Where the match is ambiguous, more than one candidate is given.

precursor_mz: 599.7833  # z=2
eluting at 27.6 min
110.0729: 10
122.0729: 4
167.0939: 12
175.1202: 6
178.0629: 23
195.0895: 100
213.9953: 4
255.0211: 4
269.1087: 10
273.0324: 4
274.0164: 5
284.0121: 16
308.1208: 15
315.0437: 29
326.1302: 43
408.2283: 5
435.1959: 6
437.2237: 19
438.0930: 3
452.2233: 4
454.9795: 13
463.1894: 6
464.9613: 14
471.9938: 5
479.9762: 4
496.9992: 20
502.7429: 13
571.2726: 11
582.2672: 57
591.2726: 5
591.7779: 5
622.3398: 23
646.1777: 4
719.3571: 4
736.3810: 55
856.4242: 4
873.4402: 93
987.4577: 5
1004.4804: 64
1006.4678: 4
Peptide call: GHMHNGLNYR [99%]
Modifications: none
Calculated monoisotopic mass: 1197.5462 Da
Share of listed intensity explained: 70%
Taxon: Homo sapiens
Precursor neutral mass: 1197.552 Da
Marked peaks: 175.12 -> y1, 452.22 -> y3, 622.34 -> y5, 736.38 -> y6, 873.44 -> y7, 437.22 -> y7^2, 1004.48 -> y8, 502.74 -> y8^2, 571.27 -> y9^2, 195.09 -> b2, 326.13 -> b3, 463.19 -> b4, 435.20 -> y3-NH3, 719.36 -> y6-NH3, 987.46 -> y8-NH3, 308.12 -> b3-H2O, 167.09 -> a2, 591.27 -> p-NH3^2, 269.11 -> int. HM, 110.07 -> H immonium, 591.78 -> p-NH3^2+i

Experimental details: The sample derives from Homo sapiens. Enzyme used for proteolysis: trypsin. Fragmentation = HCD.